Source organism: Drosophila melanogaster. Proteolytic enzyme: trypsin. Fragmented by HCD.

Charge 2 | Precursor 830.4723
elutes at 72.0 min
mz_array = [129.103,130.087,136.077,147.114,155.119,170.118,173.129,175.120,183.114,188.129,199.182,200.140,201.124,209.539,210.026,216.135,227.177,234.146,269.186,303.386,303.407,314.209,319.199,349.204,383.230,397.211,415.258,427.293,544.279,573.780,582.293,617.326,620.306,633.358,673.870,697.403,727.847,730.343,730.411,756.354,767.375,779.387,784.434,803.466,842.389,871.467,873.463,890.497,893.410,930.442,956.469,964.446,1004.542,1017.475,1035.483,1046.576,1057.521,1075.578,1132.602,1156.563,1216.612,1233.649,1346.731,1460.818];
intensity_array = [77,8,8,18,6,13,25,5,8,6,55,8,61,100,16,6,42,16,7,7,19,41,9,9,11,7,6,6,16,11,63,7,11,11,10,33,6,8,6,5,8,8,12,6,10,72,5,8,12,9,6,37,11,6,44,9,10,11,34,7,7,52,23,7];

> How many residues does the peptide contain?
Residues: 17.

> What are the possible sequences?
TVIITGANSGIGKETAK (firm, 99%)

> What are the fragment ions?
y(1) (147.11) | y(3) (319.20) | y(6) (633.36) | y(8) (803.47) | y(9) (890.50) | y(10) (1004.54) | y(11) (1075.58) | y(12) (1132.60) | y(13) (1233.65) | y(13)++ (617.33) | y(14) (1346.73) | y(14)++ (673.87) | y(15)++ (730.41) | b(2) (201.12) | b(3) (314.21) | b(4) (427.29) | y(1)-H2O (129.10) | y(1)-NH3 (130.09) | y(2)-H2O (200.14) | y(9)-NH3 (873.46) | y(13)-NH3 (1216.61) | b(2)-H2O (183.11) | a(2) (173.13)

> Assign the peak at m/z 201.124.
m/z 201.124 is b(2): the first 2 residues (TV), charge 1+.

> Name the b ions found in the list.
b2, b3 and b4.

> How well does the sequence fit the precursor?
Since the calculated m/z is 830.4674, the error works out to +5.9 ppm.

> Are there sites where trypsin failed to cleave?
1, located after K13.